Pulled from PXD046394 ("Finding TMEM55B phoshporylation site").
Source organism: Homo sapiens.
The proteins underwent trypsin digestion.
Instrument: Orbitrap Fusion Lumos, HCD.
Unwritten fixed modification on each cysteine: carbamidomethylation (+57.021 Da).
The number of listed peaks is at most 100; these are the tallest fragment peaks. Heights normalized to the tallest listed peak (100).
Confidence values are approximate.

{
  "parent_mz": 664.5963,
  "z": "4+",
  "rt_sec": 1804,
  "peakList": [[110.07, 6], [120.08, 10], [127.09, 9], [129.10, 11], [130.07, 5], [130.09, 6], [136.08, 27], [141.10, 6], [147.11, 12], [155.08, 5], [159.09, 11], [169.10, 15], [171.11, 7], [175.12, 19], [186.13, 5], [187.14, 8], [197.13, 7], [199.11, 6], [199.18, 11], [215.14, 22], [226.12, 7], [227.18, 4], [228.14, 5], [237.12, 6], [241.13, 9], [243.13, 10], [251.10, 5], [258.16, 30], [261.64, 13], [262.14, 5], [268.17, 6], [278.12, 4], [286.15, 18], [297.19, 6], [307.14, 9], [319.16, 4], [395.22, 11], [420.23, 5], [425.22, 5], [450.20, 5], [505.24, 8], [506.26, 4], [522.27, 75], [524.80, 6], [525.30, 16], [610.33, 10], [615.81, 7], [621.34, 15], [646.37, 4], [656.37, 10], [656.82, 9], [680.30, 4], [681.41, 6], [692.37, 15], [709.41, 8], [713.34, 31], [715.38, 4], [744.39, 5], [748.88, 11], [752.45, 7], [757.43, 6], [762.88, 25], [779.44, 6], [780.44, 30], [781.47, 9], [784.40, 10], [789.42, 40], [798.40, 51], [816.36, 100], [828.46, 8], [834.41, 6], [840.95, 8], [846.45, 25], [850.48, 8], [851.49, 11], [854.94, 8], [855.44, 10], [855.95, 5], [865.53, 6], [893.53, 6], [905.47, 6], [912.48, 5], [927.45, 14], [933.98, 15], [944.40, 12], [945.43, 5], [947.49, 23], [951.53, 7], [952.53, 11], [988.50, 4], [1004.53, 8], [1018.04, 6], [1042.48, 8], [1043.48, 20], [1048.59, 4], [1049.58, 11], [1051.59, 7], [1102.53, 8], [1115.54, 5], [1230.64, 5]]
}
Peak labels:
- 127.09: int GP-CO
- 136.08: immonium Y
- 141.10: int PA-CO
- 155.08: int GP
- 159.09: immonium W
- 169.10: int PA
- 171.11: int VA
- 175.12: y1
- 187.14: int IT-CO
- 197.13: int VP
- 215.14: int IT
- 226.12: int GPA
- 243.13: int LE
- 251.10: int YS
- 258.16: b2
- 261.64: y4++
- 268.17: int PAV
- 395.22: y7++
- 425.22: y3
- 505.24: y4-NH3
- 522.27: y4
- 610.33: int PRLEN
- 621.34: y5
- 692.37: y6
- 713.34: b11++
- 744.39: b20+++
- 762.88: b12++
- 789.42: y7
- 798.40: b13++
- 816.36: b6
- 846.45: y8
- 854.94: b14++
- 855.44: b14++ isotope
- 905.47: b15++
- 933.98: b16++
- 947.49: y9
Candidate: RTQWEDPRLENVAITGPAVPYSR, 99%
PTMs: none | Calculated monoisotopic mass: 2654.3565 Da | Share of listed intensity explained: 57% | Bonds covered: 13 of 22 | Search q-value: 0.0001 | Neutral mass: 2654.356 Da | Residues whose order the peaks leave open: R1-T2, Q3-D6, P7-N11, Y21-S22